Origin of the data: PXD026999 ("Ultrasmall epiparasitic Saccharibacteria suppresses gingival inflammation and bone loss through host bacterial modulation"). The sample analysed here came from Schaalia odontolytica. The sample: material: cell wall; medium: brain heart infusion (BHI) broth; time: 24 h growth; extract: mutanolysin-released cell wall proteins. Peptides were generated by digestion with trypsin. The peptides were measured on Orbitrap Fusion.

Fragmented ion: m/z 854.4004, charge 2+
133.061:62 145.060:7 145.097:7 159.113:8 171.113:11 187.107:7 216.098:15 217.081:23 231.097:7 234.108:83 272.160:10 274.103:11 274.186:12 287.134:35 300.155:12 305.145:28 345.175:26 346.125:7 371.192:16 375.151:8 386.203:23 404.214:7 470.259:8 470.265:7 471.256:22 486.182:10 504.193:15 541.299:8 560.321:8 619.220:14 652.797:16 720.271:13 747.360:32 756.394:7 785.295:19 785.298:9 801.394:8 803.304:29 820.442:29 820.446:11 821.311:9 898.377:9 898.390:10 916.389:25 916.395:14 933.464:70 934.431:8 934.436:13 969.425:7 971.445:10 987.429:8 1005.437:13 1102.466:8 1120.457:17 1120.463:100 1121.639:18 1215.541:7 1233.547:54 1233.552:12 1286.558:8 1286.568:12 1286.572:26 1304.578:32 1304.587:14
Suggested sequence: SGETEDTTIADLAVATN
Probability: 99%
Mods: none | Chemical formula: C69H114N18O32 | Calculated monoisotopic mass: 1706.7847 Da | Error: +0.9 ppm | Intensity explained: 59% | Protein match: Enolase (eno, A0A2X0U5Q7) | Species: Schaalia odontolytica | Termini: one end was not made by the enzyme
Peak identities:
133.06 → y1
145.06 → b2
171.11 → internal AV
216.10 → y2-18
217.08 → y2-17
231.10 → internal ET
234.11 → y2
272.16 → internal VAT
274.10 → b3
287.13 → y3-18
300.16 → internal IAD
305.15 → y3
346.13 → internal TED
371.19 → internal ADLA
375.15 → b4
386.20 → y4-18
404.21 → y4
486.18 → b5-18
504.19 → b5
619.22 → b6
720.27 → b7
756.39 → y8-18
803.30 → b8-18
821.31 → b8
916.39 → b9-18
987.43 → b10-18
1005.44 → b10
1120.46 → b11
1215.54 → b12-18
1233.55 → b12
1286.57 → b13-18
1304.59 → b13